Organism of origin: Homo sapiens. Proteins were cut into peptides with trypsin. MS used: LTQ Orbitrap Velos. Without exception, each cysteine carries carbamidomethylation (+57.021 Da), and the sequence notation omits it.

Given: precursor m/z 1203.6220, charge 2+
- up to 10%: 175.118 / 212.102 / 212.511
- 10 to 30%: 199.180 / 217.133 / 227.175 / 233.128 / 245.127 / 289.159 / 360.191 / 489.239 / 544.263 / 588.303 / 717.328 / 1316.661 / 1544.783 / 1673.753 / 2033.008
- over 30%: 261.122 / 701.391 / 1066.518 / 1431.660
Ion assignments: {"y1": 175.118, "y2": 289.159, "y5": 588.303, "y6": 701.391, "y9": 1066.518, "y11": 1316.661, "y12": 1431.660, "y13": 1544.783, "y17": 2033.008, "b2": 227.175, "a2": 199.180, "internal FP-CO": 217.133, "internal PY-CO": 233.128, "internal FP": 245.127, "internal PY": 261.122, "internal PYV": 360.191}
First choice: LIFPYVELDLHSYDLGIENR
Estimated confidence: 0.99
Modifications: none
Precursor mass error: +1.1 ppm
Cleavages seen: 10 of 19